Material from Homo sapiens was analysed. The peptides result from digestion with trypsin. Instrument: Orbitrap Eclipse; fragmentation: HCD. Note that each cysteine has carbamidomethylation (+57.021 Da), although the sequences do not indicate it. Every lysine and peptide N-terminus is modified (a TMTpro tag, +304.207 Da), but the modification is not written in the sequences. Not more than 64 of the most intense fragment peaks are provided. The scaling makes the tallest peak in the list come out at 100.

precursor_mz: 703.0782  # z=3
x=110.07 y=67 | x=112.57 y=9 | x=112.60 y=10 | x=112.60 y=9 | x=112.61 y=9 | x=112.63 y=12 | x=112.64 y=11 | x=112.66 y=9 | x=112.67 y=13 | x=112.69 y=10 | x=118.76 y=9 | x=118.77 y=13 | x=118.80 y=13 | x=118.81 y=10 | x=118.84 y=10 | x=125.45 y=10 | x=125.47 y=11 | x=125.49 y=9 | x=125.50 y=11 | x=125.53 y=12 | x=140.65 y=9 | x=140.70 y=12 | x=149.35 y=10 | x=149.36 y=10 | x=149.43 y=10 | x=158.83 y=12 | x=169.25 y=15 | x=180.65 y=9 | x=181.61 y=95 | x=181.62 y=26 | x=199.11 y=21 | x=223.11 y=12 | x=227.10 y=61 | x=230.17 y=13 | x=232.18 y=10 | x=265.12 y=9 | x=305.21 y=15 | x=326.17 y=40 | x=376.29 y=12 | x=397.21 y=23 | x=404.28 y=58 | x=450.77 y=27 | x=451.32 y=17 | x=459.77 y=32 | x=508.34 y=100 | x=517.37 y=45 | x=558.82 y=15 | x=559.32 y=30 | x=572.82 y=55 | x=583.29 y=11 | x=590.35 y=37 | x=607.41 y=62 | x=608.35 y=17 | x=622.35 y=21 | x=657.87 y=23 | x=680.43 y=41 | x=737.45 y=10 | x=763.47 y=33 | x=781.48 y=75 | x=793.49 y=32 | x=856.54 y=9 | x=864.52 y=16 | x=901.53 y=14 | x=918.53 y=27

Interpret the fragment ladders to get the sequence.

For the precursor at m/z 703.0782 in charge state 3+, the neutral mass is 2106.213 Da.

Reading from the C-terminal end, the y series starts at water plus a proton (19.018):
y1 451.32: +432.30 = K(+304.21)
y2 508.34: +57.02 = G
y3 607.41: +99.07 = V
y4 793.49: +186.08 = W
y5 864.52: +71.03 = A
Mass difference, last y ion to MH+: 1242.70 = an unresolved gap

Here is the b series, read from the N-terminus and starting from a proton (1.007):
b1 404.28: +403.27 = V with the terminal +304.21
b2 517.37: +113.09 = L/I
b3 680.43: +163.06 = Y
b4 781.48: +101.05 = T
b5 918.53: +137.05 = H

Between the cleavages of b 918.53 and y 864.52, by the precursor mass: 325.18 = an unresolved gap

Putting the steps together: VLYTH{325.18}AWVGK. This is not a full sequence. L is written for L/I.

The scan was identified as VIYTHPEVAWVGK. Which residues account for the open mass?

- PEV: calculated 325.164, observed 325.18
Its calculated mass is 2106.212 Da, and the precursor gives 2106.213.

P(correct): 0.99
Peak labels:
110.07  H immonium
199.11  internal PE-CO
227.10  internal PE
265.12  internal YT
305.21  tag ion
326.17  internal PEV
376.29  a(1)+
397.21  internal PEVA
404.28  b(1)+
450.77  b(5)-H2O++
451.32  y(1)+
459.77  b(5)++
508.34  y(2)+
517.37  b(2)+
572.82  b(7)++
583.29  internal PEVAW
607.41  y(3)+
622.35  b(8)++
657.87  b(9)++
680.43  b(3)+
763.47  b(4)-H2O+
781.48  b(4)+
793.49  y(4)+
864.52  y(5)+
918.53  b(5)+